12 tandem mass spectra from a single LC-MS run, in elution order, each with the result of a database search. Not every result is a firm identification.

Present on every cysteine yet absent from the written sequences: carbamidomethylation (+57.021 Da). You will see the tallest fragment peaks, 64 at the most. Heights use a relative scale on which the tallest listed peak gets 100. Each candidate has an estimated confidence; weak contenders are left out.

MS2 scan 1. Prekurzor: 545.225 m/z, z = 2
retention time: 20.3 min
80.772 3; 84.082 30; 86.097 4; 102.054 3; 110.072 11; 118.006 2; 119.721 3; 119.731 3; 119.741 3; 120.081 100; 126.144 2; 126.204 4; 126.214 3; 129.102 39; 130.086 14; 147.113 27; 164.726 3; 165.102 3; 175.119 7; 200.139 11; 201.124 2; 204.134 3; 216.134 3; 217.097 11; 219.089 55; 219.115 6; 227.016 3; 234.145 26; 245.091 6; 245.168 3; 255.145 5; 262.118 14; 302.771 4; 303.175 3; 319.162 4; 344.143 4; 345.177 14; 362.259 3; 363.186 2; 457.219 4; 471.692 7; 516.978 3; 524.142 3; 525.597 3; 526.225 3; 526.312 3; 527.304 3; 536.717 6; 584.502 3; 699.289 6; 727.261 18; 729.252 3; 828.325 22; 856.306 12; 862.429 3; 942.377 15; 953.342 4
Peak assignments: [(147.113, "y1+"), (234.145, "y2+"), (363.186, "y3+"), (699.289, "y6+"), (828.325, "y7+"), (942.377, "y8+"), (471.692, "y8++"), (262.118, "b2+"), (727.261, "b6+"), (856.306, "b7+"), (129.102, "y1-H2O+"), (130.086, "y1-NH3+"), (216.134, "y2-H2O+"), (345.177, "y3-H2O+"), (245.091, "b2-NH3+"), (536.717, "precursor-NH3++"), (84.082, "immonium K-NH3"), (102.054, "immonium E"), (120.081, "immonium F")]
Call: FNEAQDESK with a sodium ion in place of a proton (+21.982 Da); the site is not settled
P(correct): 90%
Other possibilities: none
Protein: ATP synthase subunit alpha, mitochondrial (blw, P35381)
Position in protein: 231-239

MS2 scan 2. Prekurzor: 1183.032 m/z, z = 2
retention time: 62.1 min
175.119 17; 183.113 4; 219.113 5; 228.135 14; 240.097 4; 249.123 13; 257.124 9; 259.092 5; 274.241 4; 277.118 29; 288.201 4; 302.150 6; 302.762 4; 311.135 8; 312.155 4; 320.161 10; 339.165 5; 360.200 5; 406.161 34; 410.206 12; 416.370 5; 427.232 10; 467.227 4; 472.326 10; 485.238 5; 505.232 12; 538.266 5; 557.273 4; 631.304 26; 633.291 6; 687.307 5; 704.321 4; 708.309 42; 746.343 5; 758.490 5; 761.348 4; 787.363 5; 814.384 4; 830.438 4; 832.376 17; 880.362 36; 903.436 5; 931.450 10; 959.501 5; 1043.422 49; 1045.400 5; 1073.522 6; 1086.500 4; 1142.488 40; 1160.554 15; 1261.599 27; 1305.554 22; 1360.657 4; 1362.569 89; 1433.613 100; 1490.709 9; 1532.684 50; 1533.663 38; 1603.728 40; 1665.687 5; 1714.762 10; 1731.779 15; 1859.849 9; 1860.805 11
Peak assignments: [(175.119, "y1+"), (360.200, "y3+"), (708.309, "y6+"), (880.362, "y8+"), (1043.422, "y9+"), (1142.488, "y10+"), (1305.554, "y11+"), (1362.569, "y12+"), (1433.613, "y13+"), (1532.684, "y14+"), (1603.728, "y15+"), (1731.779, "y16+"), (1859.849, "y17+"), (277.118, "b2+"), (406.161, "b3+"), (505.232, "b4+"), (633.291, "b5+"), (761.348, "b6+"), (832.376, "b7+"), (931.450, "b8+"), (1714.762, "y16-NH3+"), (814.384, "b7-H2O+"), (249.123, "a2+"), (228.135, "internal VQ"), (257.124, "internal QQ"), (259.092, "internal EE"), (320.161, "internal GYV"), (427.232, "internal VQQA"), (485.238, "internal EVQQ")]
Call: FEEVQQAVAGYVYGDSTCGQR via the M+1 peak
P(correct): 99%
Other possibilities: none
Intensity explained: 72%
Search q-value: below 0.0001
Protein: propanoyl-CoA C-acyltransferase (Dmel\CG17597, Q9VJ44)
Position in protein: 46-66

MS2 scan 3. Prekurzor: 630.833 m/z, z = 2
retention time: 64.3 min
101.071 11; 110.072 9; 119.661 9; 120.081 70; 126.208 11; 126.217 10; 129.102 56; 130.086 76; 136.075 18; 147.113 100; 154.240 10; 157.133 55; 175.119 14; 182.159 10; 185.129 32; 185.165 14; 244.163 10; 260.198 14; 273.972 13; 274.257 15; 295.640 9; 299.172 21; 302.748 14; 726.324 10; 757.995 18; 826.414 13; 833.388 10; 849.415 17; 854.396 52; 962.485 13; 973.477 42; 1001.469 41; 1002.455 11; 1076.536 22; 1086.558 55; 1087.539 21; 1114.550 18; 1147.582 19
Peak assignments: [(147.113, "y1+"), (260.198, "y2+"), (849.415, "y6+"), (962.485, "y7+"), (1076.536, "y8+"), (1147.582, "y9+"), (185.129, "b2+"), (299.172, "b3+"), (854.396, "b7+"), (1001.469, "b8+"), (1114.550, "b9+"), (129.102, "y1-H2O+"), (130.086, "y1-NH3+"), (157.133, "a2+"), (973.477, "a8+"), (1086.558, "a9+"), (101.071, "immonium Q"), (120.081, "immonium F"), (136.075, "immonium Y")]
Call: LANLYQEFIK and a sodium ion in place of a proton (+21.982 Da), position not fixed by the fragments
P(correct): 90%
Other possibilities: none
Protein: Enolase (Eno, P15007)
Position in protein: 344-353

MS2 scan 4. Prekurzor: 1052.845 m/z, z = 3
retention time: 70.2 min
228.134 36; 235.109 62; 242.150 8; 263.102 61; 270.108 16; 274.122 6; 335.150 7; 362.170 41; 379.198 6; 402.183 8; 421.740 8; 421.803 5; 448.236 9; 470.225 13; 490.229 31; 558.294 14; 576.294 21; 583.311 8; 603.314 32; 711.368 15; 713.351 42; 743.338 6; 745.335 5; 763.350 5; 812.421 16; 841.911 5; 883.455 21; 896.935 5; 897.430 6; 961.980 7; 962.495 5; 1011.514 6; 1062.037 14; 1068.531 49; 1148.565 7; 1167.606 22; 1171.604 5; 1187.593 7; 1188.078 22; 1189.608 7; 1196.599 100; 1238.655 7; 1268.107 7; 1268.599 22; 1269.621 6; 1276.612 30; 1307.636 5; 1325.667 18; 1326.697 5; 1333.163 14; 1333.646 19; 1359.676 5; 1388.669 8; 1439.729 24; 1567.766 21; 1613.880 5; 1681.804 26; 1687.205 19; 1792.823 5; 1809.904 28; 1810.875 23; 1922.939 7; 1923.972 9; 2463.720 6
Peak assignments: [(335.150, "y2+"), (448.236, "y3+"), (576.294, "y4+"), (713.351, "y5+"), (812.421, "y6+"), (883.455, "y7+"), (1011.514, "y8+"), (1068.531, "y9+"), (1167.606, "y10+"), (1238.655, "y11+"), (1325.667, "y12+"), (1439.729, "y13+"), (1567.766, "y15+"), (1681.804, "y16+"), (1809.904, "y17+"), (1922.939, "y18+"), (961.980, "y18++"), (1062.037, "y20++"), (1196.599, "y23++"), (1276.612, "y24++"), (1333.163, "y25++"), (263.102, "b2+"), (362.170, "b3+"), (490.229, "b4+"), (603.314, "b5+"), (763.350, "b6+"), (711.368, "y13-H2O++"), (1792.823, "y17-NH3+"), (896.935, "y17-NH3++"), (1187.593, "y23-H2O++"), (1188.078, "y23-NH3++"), (1268.107, "y24-NH3++"), (1388.669, "y26-NH3++"), (745.335, "b6-H2O+"), (235.109, "a2+"), (228.134, "internal VQ"), (242.150, "internal QL"), (270.108, "internal PGD"), (274.122, "internal LC"), (402.183, "internal QLC"), (470.225, "internal PGDTV"), (583.311, "internal PGDTVI"), (897.430, "y17-NH3++ iso1"), (1268.599, "y24-NH3++ iso1")]
Call: DFVQLCPGDTVIQNGANSAVGQAVHQLCR via the M+2 peak
P(correct): 99%
Other possibilities: none
Intensity explained: 84%
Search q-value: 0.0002

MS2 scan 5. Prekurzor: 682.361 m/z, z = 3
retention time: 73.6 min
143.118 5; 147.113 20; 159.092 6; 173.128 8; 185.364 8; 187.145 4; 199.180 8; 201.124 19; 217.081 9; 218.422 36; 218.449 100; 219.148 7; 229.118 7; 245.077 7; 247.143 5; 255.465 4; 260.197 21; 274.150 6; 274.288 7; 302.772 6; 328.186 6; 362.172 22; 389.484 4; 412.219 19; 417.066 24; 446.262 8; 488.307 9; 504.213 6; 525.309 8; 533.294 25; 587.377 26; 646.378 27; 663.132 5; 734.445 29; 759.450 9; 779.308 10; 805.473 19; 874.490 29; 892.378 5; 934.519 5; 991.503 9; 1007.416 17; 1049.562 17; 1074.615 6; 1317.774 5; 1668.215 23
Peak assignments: [(147.113, "y1+"), (260.197, "y2+"), (446.262, "y4+"), (533.294, "y5+"), (646.378, "y6+"), (874.490, "y8+"), (1074.615, "y10+"), (412.219, "b4+"), (525.309, "b5+")]
Call: PSNLLETSESLDLLSGEIK
P(correct): 99%
Other possibilities: none
Intensity explained: 25%
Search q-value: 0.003
Protein: LD30122p (Vap33, Q9W4N8)
Position in protein: 183-201

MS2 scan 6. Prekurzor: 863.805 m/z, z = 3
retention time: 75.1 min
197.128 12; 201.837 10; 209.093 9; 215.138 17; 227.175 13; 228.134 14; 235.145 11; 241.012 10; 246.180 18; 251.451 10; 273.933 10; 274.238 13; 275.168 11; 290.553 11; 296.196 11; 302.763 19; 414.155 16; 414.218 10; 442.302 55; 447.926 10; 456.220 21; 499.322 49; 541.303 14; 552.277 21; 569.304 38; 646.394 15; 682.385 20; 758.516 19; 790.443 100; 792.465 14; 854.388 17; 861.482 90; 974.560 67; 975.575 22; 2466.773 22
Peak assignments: [(246.180, "y2+"), (442.302, "y4+"), (499.322, "y5+"), (646.394, "y6+"), (790.443, "y8+"), (861.482, "y9+"), (974.560, "y10+"), (228.134, "b2+"), (456.220, "b4+"), (569.304, "b5+"), (682.385, "b6+"), (552.277, "b5-NH3+"), (197.128, "internal PV"), (215.138, "internal TL"), (227.175, "internal II"), (296.196, "internal PVV")]
Call: INNNIISTSTLGSDALLAGSFGPVVK via the M+1 peak
P(correct): 90%
Other possibilities: none
Intensity explained: 68%
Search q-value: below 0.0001
Protein: SD01848p (CPT2, Q8MQY1)
Position in protein: 618-643

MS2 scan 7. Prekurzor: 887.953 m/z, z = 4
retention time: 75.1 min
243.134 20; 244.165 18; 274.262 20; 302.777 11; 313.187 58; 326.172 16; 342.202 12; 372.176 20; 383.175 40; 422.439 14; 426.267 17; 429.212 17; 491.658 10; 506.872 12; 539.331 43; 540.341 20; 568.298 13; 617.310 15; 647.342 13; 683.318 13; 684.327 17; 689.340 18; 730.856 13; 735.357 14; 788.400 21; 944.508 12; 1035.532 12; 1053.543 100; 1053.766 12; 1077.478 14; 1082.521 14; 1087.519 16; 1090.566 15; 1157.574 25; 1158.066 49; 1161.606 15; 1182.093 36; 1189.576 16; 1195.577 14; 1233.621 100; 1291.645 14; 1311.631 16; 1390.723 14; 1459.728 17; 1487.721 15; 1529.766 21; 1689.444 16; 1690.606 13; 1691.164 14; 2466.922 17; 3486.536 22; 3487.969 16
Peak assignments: [(689.340, "y6+"), (788.400, "y7+"), (1233.621, "y12+"), (617.310, "y12++"), (1459.728, "y14+"), (1157.574, "y22++"), (313.187, "b3+"), (426.267, "b4+"), (1158.066, "y22++ iso1")]
Call: QAIILGAEESGYPSVVHGMFPEGGFALVSHFNGK via the M+3 peak
P(correct): 60%
Other possibilities: anything else, probability 40%

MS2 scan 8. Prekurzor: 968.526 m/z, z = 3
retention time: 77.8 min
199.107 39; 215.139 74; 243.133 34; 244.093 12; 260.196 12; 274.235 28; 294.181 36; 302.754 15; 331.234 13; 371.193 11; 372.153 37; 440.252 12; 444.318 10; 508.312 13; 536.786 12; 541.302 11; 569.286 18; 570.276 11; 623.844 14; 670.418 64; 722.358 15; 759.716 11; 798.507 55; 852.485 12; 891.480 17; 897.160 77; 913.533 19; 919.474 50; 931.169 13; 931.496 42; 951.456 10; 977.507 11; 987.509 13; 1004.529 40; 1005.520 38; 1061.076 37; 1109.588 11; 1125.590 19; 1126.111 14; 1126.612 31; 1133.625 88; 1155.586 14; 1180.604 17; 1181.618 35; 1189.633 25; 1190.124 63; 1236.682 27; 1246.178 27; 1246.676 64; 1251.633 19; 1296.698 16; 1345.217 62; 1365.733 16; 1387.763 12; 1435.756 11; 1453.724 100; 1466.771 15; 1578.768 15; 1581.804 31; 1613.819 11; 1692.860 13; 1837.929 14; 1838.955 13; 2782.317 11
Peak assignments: [(260.196, "y2+"), (331.234, "y3+"), (444.318, "y4+"), (670.418, "y6+"), (798.507, "y7+"), (913.533, "y8+"), (1133.625, "y10+"), (623.844, "y11++"), (1837.929, "y16+"), (919.474, "y16++"), (1004.529, "y18++"), (1061.076, "y19++"), (1125.590, "y20++"), (1189.633, "y21++"), (1246.178, "y22++"), (1296.698, "y23++"), (1345.217, "y24++"), (215.139, "b2+"), (1180.604, "y21-H2O++"), (294.181, "b3-H2O+"), (508.312, "b5-H2O+"), (199.107, "internal TP"), (243.133, "internal EL"), (371.193, "internal LQE"), (440.252, "internal PTLQ"), (1246.676, "y22++ iso1")]
Call: ITPTLQELGIPTIEELGYDKPELALK with a sodium ion in place of a proton (+21.982 Da); the site is not settled
P(correct): 90%
Other possibilities: none
Protein: Cytochrome c oxidase subunit 5A, mitochondrial (COX5A, Q94514)
Position in protein: 119-144

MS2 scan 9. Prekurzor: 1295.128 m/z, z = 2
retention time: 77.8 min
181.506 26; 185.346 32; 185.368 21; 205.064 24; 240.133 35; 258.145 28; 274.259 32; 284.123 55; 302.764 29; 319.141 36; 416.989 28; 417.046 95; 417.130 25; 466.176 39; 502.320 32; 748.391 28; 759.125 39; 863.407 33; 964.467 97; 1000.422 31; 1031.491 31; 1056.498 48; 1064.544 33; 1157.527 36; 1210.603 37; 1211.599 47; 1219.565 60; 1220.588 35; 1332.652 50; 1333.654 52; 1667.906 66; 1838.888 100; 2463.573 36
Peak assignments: [(502.320, "y4+"), (748.391, "y6+"), (1210.603, "y10+"), (1838.888, "y17+"), (319.141, "b3+"), (466.176, "b4+"), (258.145, "y2-H2O+"), (1211.599, "y10+ iso1")]
Call: NFGM[Oxidation]LGLGTGN[Deamidated]GQIFVTDMDLIEK via the M+2 peak
P(correct): 85%
Other possibilities: anything else, probability 15%
Intensity explained: 25%
Protein: E1 ubiquitin-activating enzyme (Uba1, Q8T0L3)
Position in protein: 622-645

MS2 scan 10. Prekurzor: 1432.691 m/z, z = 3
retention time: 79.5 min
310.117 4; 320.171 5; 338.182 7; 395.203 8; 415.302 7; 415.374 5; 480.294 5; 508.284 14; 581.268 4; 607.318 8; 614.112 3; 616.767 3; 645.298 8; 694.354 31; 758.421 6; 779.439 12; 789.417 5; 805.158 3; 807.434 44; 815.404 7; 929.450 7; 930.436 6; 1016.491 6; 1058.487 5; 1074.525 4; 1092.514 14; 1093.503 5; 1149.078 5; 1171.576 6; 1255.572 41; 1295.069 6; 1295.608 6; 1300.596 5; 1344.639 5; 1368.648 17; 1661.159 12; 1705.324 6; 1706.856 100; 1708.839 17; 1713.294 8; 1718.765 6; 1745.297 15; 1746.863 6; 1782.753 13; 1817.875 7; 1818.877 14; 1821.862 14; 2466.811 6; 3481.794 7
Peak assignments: [(645.298, "y5+"), (815.404, "y7+"), (929.450, "y8+"), (1092.514, "y9+"), (1255.572, "y10+"), (1368.648, "y11+"), (1706.856, "y14+"), (1821.862, "y15+"), (1745.297, "y28++"), (338.182, "b3+"), (395.203, "b4+"), (508.284, "b5+"), (694.354, "b7+"), (807.434, "b8+"), (1713.294, "y28-CH4SO++"), (320.171, "b3-H2O+"), (789.417, "b8-H2O+"), (480.294, "a5+"), (779.439, "a8+")]
Call: LSHGLGEIPQFSWFHQ[Deamidated]IEM[Oxidation]GYDPQLIYYNGIGYSYR
P(correct): 35%
Other possibilities: LSHGLGEIPQ[Deamidated]FSWFHQIEM[Oxidation]GYDPQLIYYNGIGYSYR, probability 30%; LSHGLGEIPQFSWFHQIEM[Oxidation]GYDPQLIYYNGIGYSYR via the M+1 peak, probability 25%
A deamidated peptide is hard to tell from a heavier isotope of the unmodified one.
Protein: Larval serum protein 1 alpha chain (Lsp1alpha, P11995)
Position in protein: 370-405

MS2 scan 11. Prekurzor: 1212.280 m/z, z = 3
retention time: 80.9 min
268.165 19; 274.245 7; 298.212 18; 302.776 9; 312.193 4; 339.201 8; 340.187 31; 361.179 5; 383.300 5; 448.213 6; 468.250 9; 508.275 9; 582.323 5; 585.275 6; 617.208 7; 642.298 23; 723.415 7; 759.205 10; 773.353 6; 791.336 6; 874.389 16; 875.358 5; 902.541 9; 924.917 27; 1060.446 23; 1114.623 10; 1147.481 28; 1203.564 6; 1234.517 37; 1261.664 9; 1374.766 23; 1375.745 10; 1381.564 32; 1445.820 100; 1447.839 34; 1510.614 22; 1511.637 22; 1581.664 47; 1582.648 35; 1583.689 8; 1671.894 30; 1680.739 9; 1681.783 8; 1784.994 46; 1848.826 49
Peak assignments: [(361.179, "y3+"), (448.213, "y4+"), (585.275, "y5+"), (642.298, "y6+"), (874.389, "y8+"), (1060.446, "y10+"), (1147.481, "y11+"), (1234.517, "y12+"), (1381.564, "y13+"), (1510.614, "y14+"), (1581.664, "y15+"), (791.336, "y15++"), (1680.739, "y16+"), (1848.826, "y18+"), (924.917, "y18++"), (298.212, "b3+"), (902.541, "b8+"), (1114.623, "b10+"), (1374.766, "b12+"), (1445.820, "b13+"), (723.415, "b13++"), (1671.894, "b15+"), (1784.994, "b16+"), (268.165, "internal PAV"), (339.201, "internal PAVA"), (340.187, "internal PEL"), (508.275, "internal PELPA")]
Call: LALLSTFRPDFLAPELPAVAEFSSGETMGHSADR via the M+2 peak
P(correct): 99%
Other possibilities: none
Intensity explained: 76%
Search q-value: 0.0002
Protein: acetyl-CoA C-acyltransferase (Mtpbeta, O77466)
Position in protein: 186-219

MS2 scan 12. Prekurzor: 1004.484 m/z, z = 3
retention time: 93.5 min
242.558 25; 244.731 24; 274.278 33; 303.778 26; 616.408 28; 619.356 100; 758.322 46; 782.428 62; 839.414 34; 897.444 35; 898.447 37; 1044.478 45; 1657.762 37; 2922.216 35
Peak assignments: [(619.356, "y5+"), (782.428, "y6+"), (897.444, "y7+"), (1044.478, "y8+"), (898.447, "y7+ iso1")]
Call: AAATFFLDTVSTFTSYELM[Oxidation]DYPTFVR via the M+2 peak
P(correct): 60%
Other possibilities: anything else, probability 40%

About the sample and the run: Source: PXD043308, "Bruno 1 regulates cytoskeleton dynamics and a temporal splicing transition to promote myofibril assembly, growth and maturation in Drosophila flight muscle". The sample derives from Drosophila melanogaster. Experimental condition: material: flight muscle. Proteins were cut into peptides with trypsin. The measurements used Q Exactive HF as the mass spectrometer and HCD for fragmentation.